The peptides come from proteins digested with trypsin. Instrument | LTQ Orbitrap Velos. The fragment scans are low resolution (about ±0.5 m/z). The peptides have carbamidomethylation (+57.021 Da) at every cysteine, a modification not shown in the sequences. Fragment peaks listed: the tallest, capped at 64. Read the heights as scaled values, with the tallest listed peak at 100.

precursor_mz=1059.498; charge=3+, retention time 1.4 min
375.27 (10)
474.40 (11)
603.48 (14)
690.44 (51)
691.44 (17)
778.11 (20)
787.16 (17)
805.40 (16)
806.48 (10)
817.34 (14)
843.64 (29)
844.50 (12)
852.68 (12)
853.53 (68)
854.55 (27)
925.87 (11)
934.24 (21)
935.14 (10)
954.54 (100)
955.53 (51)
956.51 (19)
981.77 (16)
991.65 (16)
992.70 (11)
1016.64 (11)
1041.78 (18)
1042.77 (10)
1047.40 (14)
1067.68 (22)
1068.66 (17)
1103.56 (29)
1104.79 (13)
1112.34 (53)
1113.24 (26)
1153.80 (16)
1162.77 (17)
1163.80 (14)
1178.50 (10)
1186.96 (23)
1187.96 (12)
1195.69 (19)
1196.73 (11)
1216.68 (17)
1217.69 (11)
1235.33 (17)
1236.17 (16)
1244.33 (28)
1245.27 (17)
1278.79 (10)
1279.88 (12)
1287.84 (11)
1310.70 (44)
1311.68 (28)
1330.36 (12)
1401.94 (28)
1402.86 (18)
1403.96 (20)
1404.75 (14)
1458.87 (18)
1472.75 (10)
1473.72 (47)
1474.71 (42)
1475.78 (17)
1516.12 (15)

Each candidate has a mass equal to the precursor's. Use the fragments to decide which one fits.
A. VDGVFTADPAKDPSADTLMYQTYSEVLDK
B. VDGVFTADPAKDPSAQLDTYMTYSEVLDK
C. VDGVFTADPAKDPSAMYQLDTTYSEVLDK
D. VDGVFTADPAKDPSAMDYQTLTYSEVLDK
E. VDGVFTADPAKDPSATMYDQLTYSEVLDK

VDGVFTADPAKDPSATMYDQLTYSEVLDK, choice E.

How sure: 99%
Peak assignments: 375.27: y3, 474.40: y4, 603.48: y5, 690.44: y6 or b7, 778.11: b16-H2O++, 787.16: b16++, 805.40: b8, 806.48: b8 M+1, 843.64: b17-H2O++, 852.68: b17++, 853.53: y7, 854.55: y7 M+1, 934.24: b18++, 954.54: y8, 955.53: y8 M+1, 991.65: b19++, 1067.68: y9, 1068.66: y9 M+1, 1112.34: b21++, 1153.80: b22-H2O++, 1162.77: b22++, 1186.96: y21++, 1195.69: y10, 1196.73: y10 M+1, 1216.68: b12, 1217.69: b12 M+1, 1235.33: b23-H2O++ or y22-H2O++, 1244.33: y22++ or b23++, 1278.79: b24-H2O++, 1279.88: y23++, 1287.84: b24++, 1310.70: y11, 1311.68: y11 M+1, 1330.36: y24++, 1401.94: b26++, 1403.96: y25++, 1473.72: y12, 1474.71: y12 M+1